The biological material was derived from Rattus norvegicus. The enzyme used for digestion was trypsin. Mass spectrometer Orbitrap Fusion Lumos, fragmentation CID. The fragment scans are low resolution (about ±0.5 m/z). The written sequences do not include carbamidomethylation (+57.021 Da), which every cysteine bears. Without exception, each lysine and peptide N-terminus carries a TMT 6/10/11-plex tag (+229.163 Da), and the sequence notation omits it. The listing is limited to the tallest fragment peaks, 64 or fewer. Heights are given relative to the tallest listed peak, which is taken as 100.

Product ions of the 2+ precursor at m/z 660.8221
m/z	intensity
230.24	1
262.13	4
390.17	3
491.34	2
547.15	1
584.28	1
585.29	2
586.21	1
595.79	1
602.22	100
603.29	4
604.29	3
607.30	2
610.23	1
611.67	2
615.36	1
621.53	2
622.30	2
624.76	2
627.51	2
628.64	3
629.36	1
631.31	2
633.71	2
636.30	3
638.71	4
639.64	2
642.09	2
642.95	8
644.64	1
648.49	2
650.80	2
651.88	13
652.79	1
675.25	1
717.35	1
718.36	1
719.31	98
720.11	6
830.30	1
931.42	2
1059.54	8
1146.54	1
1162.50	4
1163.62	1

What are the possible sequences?
CTIDPNESR, probability 99%

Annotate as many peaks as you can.
262.13 is y2 | 602.22 is y5 | 390.17 is b1 | 491.34 is b2 | 604.29 is b3 | 719.31 is b4 | 1059.54 is b7 | 1146.54 is b8 | 651.88 is prec-H2O^2 | 603.29 is y5 isotope

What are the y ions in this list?
y2 and y5.

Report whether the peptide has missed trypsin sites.
Missed cleavages: none.

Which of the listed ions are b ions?
b1, b2, b3, b4, b7 and b8.